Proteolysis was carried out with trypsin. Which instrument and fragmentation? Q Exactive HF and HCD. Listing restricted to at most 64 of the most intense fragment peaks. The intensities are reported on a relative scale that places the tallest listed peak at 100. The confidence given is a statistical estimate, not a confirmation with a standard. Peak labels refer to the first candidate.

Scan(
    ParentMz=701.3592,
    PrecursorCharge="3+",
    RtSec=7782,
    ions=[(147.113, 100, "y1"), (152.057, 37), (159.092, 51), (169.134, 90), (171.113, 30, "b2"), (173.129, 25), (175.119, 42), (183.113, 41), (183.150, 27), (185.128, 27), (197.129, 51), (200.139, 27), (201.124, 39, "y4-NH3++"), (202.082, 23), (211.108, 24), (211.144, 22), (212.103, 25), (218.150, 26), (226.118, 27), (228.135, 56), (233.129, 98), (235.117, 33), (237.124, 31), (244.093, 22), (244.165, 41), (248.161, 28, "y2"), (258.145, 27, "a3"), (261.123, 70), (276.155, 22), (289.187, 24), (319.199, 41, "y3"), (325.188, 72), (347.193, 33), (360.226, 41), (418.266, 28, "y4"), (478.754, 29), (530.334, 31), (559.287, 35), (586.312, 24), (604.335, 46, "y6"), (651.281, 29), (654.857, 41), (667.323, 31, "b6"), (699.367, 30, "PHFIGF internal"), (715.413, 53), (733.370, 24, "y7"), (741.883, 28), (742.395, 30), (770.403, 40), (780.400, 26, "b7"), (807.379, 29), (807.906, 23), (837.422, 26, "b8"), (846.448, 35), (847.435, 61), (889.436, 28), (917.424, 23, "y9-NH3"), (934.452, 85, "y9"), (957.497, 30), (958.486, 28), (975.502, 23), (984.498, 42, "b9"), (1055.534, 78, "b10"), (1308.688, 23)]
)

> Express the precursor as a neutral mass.
Result 2101.056 Da; calc: (m/z − 1.00728) × 3.

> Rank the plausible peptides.
VADPHFIGFAISNEADVATK - 99%

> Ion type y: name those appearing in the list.
y1, y2, y3, y4, y6, y7 and y9.

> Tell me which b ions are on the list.
b2, b6, b7, b8, b9 and b10.